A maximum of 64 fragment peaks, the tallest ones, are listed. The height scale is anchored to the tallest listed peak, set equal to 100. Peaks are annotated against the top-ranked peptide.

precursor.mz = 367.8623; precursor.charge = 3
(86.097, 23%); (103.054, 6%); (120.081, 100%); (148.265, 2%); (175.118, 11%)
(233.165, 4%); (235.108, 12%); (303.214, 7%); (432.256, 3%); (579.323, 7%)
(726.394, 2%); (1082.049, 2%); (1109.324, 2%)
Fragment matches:
  175.118 y1
  303.214 y2
  432.256 y3
  579.323 y4
  726.394 y5
  233.165 a2
  86.097 Imm-L/I
  120.081 Imm-F
Hits:
  FLDFFEKR (secure)
Modified residues: none | Elemental formula: C54H76N12O13 | Calculated mass: 1100.5655 Da | Matched intensity: 87% | Bond coverage: 5 of 7 | Order taken from the database: F1-D3

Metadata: Sample organism: Microbacterium sp. LEw-1055. The sample: strain: Viu22. The peptides result from digestion with trypsin. The instrument was Q Exactive HF.